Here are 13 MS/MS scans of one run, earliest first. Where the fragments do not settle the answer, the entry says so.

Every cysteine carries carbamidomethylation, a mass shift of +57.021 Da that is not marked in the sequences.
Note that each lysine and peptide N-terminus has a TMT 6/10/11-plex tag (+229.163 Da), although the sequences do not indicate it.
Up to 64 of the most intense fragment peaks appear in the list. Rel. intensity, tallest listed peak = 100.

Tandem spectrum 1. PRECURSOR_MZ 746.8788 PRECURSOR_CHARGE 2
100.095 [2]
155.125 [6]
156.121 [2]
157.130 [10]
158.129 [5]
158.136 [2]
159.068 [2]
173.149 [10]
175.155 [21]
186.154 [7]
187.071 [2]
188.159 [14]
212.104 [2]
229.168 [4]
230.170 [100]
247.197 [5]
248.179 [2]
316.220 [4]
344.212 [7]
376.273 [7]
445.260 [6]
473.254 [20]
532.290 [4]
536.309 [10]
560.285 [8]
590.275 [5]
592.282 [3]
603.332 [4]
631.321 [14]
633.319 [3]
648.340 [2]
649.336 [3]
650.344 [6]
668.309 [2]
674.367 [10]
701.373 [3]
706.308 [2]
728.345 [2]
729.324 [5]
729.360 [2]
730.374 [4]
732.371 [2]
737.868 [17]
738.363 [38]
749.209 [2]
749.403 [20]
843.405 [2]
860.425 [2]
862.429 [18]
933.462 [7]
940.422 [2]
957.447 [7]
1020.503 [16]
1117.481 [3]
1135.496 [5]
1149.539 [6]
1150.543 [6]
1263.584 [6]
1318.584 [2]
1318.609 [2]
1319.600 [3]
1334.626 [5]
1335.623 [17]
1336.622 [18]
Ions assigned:
376.273 → y1 +K
536.309 → y2 +C
650.344 → y3 +N
862.429 → y5 +DP
933.462 → y6 +A
1020.503 → y7 +S
1149.539 → y8 +E
344.212 → b1 +N
473.254 → b2 +E
560.285 → b3 +S
631.321 → b4 +A
843.405 → b6 +DP
957.447 → b7 +N
1117.481 → b8 +C
633.319 → y3-NH3
730.374 → y4-NH3
728.345 → b5-H2O
729.324 → b5-NH3
940.422 → b7-NH3
316.220 → a1
445.260 → a2
532.290 → a3
603.332 → a4
737.868 → precursor-H2O(2+)
738.363 → precursor-NH3(2+)
187.071 → internal AD
212.104 → internal PN
230.170 → intact tag
1150.543 → y8 M+1
ID: NESADPNCK - 99%
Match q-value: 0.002 | Peptide ends: one end was not made by the enzyme | Order taken from the database: D5-P6

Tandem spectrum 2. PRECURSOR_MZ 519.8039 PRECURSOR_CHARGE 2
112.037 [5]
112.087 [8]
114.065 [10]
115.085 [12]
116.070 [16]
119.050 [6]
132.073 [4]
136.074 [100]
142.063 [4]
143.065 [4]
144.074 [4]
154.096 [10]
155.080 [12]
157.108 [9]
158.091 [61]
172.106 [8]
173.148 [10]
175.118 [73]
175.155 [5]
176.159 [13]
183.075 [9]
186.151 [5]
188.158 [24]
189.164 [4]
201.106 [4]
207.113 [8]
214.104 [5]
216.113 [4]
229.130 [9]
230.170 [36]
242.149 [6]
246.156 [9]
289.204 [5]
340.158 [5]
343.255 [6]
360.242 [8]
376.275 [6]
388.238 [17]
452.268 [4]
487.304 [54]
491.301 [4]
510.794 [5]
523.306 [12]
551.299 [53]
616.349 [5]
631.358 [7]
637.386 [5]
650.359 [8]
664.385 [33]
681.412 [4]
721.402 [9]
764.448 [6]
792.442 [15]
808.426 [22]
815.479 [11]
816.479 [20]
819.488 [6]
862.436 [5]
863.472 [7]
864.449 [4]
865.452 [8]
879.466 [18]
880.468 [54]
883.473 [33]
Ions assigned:
175.118 → y1 +R
246.156 → y2 +A
650.359 → y5 +YLQ
721.402 → y6 +A
388.238 → b2 +SA
551.299 → b3 +Y
664.385 → b4 +L
792.442 → b5 +Q
863.472 → b6 +A
157.108 → y1-H2O
158.091 → y1-NH3
229.130 → y2-NH3
289.204 → a1
360.242 → a2
523.306 → a3
764.448 → a5
242.149 → internal LQ
112.087 → immonium R-NH3
136.074 → immonium Y
230.170 → intact tag
ID: SAYLQAR as its M+1 isotope - 98%
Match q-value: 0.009 | Order taken from the database: none

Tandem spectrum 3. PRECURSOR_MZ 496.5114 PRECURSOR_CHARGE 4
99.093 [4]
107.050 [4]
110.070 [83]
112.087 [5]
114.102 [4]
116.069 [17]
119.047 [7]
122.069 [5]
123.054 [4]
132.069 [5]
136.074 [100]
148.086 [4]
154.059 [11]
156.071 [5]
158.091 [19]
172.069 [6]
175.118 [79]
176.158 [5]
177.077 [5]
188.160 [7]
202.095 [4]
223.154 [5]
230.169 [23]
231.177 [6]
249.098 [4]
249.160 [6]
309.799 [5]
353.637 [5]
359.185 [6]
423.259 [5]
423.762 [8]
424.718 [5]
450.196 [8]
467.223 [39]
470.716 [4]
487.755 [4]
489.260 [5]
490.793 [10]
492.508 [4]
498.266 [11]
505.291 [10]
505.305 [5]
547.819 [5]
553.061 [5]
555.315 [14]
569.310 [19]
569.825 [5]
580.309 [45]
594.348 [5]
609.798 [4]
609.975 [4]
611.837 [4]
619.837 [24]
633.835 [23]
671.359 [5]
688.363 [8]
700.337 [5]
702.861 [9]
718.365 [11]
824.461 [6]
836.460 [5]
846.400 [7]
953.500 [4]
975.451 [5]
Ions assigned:
175.118 → y1 +R
467.223 → y3 +YE
580.309 → y4 +L
359.185 → y5(2+) +H
846.400 → y6 +E
975.451 → y7 +E
423.259 → b3(2+) +EEK
569.310 → b5(2+) +YE
633.835 → b6(2+) +E
158.091 → y1-NH3
450.196 → y3-NH3
700.337 → y5-NH3
110.070 → immonium H
112.087 → immonium R-NH3
136.074 → immonium Y
230.169 → intact tag
ID: EEKYEEHLYER - 99%
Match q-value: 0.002 | From protein: Glutathione S-transferase class-mu 26 kDa isozyme (P08515) | Peptide ends: one end was not made by the enzyme | Order taken from the database: E1-K3, Y9-E10

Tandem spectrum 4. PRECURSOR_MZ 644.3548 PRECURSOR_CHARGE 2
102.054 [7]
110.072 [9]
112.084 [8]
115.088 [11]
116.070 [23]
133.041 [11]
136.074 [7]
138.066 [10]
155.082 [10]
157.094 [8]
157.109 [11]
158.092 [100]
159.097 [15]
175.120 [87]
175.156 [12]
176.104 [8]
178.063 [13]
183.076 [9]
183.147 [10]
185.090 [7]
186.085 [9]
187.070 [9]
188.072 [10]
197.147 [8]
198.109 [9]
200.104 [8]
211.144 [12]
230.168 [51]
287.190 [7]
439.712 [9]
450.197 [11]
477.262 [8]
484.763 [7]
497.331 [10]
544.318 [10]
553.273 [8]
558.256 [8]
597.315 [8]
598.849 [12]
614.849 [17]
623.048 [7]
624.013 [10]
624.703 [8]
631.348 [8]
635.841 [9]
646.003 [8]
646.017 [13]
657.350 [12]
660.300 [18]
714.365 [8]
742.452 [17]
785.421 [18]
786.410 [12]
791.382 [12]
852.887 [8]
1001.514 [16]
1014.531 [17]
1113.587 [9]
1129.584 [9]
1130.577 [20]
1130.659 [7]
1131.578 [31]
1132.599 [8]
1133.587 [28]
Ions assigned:
175.120 → y1 +R
631.348 → y5
791.382 → y6 +C
1001.514 → y8 +PL
287.190 → b1 +G
497.331 → b3 +PL
657.350 → b4 +C
785.421 → b5 +Q
1014.531 → b7 +TQ
1113.587 → b8 +V
157.109 → y1-H2O
158.092 → y1-NH3
635.841 → precursor-NH3(2+)
133.041 → immonium C(cam)
230.168 → intact tag
159.097 → y1-NH3 M+1
ID: GPLCQTQVR - 98%
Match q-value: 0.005 | From protein: Uncharacterized protein (HaLaN_20658, A0A699ZU22) | Peptide ends: one end was not made by the enzyme | Order taken from the database: P2-L3, T6-Q7

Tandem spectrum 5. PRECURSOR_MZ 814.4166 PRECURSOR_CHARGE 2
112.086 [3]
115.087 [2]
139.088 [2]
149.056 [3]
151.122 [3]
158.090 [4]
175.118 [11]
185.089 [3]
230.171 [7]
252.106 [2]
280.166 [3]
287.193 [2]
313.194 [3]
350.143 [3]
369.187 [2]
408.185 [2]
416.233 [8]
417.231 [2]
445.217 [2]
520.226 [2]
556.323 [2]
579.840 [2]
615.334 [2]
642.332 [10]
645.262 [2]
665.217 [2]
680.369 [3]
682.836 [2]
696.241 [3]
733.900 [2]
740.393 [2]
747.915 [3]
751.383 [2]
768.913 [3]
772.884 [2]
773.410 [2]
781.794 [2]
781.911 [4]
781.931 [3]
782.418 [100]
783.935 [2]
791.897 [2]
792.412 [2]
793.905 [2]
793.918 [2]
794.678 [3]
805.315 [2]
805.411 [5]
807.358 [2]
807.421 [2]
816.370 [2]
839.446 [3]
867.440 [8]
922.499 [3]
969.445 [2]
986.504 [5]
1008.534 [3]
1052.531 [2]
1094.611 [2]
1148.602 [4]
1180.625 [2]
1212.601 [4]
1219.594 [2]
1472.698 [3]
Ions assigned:
175.118 → y1 +R
986.504 → y8
1212.601 → y10 +PE
287.193 → b1 +G
416.233 → b2 +E
642.332 → b4 +PE
867.440 → b6 +PQ
158.090 → y1-NH3
1148.602 → y10-CH4SO
839.446 → a6
782.418 → precursor-CH4SO(2+)
805.411 → precursor-H2O(2+)
112.086 → immonium R-NH3
230.171 → intact tag
ID: GEPEPQPLTM[+15.9949]QR - 50%

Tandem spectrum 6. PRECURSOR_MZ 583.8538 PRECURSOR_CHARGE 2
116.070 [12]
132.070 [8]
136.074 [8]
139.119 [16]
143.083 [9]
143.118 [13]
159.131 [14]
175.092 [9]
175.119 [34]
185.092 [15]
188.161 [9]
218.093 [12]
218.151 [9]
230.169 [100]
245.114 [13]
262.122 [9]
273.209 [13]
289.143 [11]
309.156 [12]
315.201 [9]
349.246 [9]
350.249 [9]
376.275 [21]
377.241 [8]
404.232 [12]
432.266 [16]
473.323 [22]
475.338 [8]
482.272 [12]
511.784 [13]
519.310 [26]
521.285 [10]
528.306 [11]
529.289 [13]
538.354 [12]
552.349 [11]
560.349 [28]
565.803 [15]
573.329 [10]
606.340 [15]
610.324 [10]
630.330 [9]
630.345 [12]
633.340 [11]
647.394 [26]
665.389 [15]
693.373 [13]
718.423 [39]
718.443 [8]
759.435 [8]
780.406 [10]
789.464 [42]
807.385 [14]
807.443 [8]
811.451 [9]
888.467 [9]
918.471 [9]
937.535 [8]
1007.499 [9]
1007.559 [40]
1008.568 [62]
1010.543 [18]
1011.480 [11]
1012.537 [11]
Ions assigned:
376.275 → y1 +K
473.323 → y2 +P
560.349 → y3 +S
647.394 → y4 +S
718.423 → y5 +A
789.464 → y6 +A
377.241 → b1 +F
519.310 → b3 +AA
606.340 → b4 +S
693.373 → b5 +S
349.246 → a1
230.169 → intact tag
ID: FAASSPK as its M+1 isotope - 98%
From protein: Small ribosomal subunit protein uS4c (rps4, A0A0S2IDM2) | Order taken from the database: none

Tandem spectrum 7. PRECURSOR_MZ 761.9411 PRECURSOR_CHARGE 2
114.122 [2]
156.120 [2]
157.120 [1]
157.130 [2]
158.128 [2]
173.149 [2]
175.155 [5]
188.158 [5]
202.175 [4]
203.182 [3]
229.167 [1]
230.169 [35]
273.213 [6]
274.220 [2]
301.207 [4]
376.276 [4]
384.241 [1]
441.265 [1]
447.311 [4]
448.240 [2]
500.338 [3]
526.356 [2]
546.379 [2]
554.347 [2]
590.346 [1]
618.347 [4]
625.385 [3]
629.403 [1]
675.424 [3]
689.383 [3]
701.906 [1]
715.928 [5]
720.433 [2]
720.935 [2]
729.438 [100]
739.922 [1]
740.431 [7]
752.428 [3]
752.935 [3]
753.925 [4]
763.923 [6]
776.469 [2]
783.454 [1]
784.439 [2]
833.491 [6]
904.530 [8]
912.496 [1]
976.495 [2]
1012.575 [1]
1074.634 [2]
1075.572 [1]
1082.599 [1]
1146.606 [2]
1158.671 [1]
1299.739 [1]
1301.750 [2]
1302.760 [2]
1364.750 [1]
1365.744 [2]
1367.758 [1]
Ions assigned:
376.276 → y1 +K
447.311 → y2 +A
546.379 → y3 +V
675.424 → y4 +E
1074.634 → y8
448.240 → b2 +M[+15.9949]A
976.495 → b7
1075.572 → b8 +V
1146.606 → b9 +A
384.241 → b2-CH4SO
783.454 → b6-CH4SO
912.496 → b7-CH4SO
1082.599 → b9-CH4SO
729.438 → precursor-CH4SO(2+)
752.428 → precursor-H2O(2+)
752.935 → precursor-NH3(2+)
230.169 → intact tag
ID: M[+15.9949]ASIAQEVAK as its M+1 isotope - 65%

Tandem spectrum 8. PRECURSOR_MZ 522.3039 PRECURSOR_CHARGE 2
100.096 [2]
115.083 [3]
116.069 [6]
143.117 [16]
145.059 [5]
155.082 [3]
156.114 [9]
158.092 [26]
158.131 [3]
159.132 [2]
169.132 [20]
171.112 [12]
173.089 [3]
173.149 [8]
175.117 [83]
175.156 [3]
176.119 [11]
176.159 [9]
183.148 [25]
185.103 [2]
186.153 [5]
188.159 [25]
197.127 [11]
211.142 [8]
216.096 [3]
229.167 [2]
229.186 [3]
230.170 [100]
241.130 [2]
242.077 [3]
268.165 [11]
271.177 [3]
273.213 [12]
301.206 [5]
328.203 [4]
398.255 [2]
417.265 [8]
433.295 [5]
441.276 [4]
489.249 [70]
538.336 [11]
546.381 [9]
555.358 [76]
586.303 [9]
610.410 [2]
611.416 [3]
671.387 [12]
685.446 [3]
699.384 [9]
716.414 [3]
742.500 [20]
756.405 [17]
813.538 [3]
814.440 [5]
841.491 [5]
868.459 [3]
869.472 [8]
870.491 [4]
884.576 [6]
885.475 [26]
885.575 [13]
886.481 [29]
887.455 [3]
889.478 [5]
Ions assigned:
175.117 → y1 +R
555.358 → y5
489.249 → b3 +GSD
586.303 → b4 +P
699.384 → b5 +L
756.405 → b6 +G
158.092 → y1-NH3
271.177 → y2-NH3
441.276 → y4-NH3
538.336 → y5-NH3
671.387 → a5
268.165 → internal PLG
230.170 → intact tag
176.119 → y1 M+1
ID: GSDPLGLR - 98%
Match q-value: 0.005 | Order taken from the database: G1-D3

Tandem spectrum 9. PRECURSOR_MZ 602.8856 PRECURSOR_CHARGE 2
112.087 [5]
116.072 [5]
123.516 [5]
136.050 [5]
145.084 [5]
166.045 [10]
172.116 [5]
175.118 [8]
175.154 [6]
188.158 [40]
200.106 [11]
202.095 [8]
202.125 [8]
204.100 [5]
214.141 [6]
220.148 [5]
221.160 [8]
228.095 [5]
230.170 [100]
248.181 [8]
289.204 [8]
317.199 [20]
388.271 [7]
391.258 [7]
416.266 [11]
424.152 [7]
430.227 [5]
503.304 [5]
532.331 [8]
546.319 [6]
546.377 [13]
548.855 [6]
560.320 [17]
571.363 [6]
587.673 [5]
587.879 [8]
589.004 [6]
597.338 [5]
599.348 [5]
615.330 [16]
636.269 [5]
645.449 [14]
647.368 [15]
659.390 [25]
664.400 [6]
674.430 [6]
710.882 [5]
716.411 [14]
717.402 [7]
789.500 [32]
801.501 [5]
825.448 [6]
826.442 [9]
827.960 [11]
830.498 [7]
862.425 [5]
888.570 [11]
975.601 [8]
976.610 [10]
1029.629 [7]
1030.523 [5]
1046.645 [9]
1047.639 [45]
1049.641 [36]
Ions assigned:
546.377 → y3 +GLK
645.449 → y4 +V
789.500 → y6 +GS
888.570 → y7 +V
317.199 → b1 +S
416.266 → b2 +V
560.320 → b4 +GS
659.390 → b5 +V
716.411 → b6 +G
289.204 → a1
388.271 → a2
532.331 → a4
230.170 → intact tag
ID: SVGSVGLK - 95%
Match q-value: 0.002 | From protein: GMC_OxRdtase_N domain-containing protein (HaLaN_01511, A0A699YUV5) | Peptide ends: one end was not made by the enzyme | Order taken from the database: G3-S4, L7-K8

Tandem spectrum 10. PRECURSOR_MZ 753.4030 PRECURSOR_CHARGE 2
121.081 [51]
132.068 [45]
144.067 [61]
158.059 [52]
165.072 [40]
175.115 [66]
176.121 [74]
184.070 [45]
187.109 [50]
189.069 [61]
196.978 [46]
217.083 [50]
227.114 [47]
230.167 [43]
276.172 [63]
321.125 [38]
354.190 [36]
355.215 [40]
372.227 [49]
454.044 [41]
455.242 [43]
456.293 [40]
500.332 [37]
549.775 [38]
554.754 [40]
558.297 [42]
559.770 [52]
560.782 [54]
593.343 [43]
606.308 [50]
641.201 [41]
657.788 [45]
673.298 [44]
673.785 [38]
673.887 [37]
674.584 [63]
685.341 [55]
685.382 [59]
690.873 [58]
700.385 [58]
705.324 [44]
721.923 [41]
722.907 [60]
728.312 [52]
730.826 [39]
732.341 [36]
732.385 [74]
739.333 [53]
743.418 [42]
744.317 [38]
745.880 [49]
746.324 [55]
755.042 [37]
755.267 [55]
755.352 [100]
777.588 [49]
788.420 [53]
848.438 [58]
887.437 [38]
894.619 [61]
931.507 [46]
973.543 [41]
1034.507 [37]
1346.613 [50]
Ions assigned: no ion series assigned
ID: not identified

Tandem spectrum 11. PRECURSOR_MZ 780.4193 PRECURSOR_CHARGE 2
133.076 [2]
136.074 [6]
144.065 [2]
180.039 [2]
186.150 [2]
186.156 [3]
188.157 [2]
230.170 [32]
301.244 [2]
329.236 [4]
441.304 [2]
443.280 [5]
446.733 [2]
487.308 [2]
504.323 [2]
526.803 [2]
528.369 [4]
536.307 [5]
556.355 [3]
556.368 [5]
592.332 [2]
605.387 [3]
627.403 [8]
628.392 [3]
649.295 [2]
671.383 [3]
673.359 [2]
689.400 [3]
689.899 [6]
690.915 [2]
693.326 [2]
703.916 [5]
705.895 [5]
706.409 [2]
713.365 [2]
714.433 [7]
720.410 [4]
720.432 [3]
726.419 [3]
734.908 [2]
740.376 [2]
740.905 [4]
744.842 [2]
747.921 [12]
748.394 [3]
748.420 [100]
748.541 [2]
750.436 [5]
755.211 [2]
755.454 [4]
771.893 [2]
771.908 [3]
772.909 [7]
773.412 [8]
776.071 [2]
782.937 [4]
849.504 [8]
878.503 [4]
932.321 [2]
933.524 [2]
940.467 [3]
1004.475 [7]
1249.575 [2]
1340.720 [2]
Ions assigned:
536.307 → y2 +CK
1004.475 → y6
329.236 → b1 +V
443.280 → b2 +N
556.368 → b3 +I
627.403 → b4 +A
714.433 → b5 +S
301.244 → a1
528.369 → a3
748.420 → precursor-CH4SO(2+)
771.908 → precursor-NH3(2+)
136.074 → immonium Y
230.170 → intact tag
ID: VNIASYM[+15.9949]CK - 75%

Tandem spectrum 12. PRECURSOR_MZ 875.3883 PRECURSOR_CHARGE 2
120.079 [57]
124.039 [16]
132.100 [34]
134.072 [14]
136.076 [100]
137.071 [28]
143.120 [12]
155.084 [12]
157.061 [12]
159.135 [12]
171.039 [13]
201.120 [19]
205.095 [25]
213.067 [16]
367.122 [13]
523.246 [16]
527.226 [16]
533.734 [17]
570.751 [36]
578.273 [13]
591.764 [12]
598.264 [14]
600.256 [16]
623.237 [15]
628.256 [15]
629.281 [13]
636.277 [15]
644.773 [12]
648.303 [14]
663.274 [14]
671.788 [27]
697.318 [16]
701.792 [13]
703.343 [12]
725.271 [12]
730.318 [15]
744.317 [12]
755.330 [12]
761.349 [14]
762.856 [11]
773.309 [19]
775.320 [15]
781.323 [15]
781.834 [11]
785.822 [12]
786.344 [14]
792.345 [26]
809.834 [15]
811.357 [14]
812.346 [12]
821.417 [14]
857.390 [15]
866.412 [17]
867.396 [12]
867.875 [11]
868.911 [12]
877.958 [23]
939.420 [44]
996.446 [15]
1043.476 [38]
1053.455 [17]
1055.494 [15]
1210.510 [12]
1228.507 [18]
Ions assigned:
132.100 → y1 +L
523.246 → y6
697.318 → y8 +SS
811.357 → y10 +GG
792.345 → b7
939.420 → b8 +F
996.446 → b9 +G
1053.455 → b10 +G
120.079 → immonium F
136.076 → immonium Y
ID: GSSGGGCFGGSSGGYGGL - 65%

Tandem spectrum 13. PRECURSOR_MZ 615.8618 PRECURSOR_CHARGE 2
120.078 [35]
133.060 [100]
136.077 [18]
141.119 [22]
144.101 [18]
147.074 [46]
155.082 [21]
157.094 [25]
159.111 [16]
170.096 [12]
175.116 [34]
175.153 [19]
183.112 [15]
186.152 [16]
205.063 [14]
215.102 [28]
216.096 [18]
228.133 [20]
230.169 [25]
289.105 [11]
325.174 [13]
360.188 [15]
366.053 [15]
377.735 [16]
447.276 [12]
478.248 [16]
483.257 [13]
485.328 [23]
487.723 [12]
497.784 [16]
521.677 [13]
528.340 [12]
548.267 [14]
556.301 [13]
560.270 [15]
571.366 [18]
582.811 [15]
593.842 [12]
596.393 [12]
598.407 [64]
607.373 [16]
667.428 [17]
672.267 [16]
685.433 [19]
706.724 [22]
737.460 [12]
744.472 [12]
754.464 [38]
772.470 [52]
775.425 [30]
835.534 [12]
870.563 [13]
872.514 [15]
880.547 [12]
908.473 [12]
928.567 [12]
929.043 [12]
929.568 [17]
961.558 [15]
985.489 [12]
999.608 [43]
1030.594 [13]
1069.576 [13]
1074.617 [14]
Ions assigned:
133.060 → y1 +N
360.188 → y4 +GAV
485.328 → b3 +AAL
598.407 → b4 +L
685.433 → b5 +S
772.470 → b6 +S
928.567 → b8 +VG
999.608 → b9 +A
215.102 → y2-NH3
667.428 → b5-H2O
754.464 → b6-H2O
228.133 → internal VGA
230.169 → intact tag
ID: AALLSSVGAVN - 99%
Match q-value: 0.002 | Peptide ends: one end was not made by the enzyme | Order taken from the database: A1-L3

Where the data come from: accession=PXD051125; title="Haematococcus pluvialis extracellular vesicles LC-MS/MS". The study profiles the proteins of extracellular vesicles isolated from the culture medium of the microalga Haematococcus pluvialis at three growth stages (green vegetative motile, green nonmotile, red nonmotile cyst), grown under high light and sodium acetate stress. Two biological replicates per stage were TMT-labelled, pooled, and fractionated by HPLC before LC-MS/MS. The proteins had been digested by trypsin.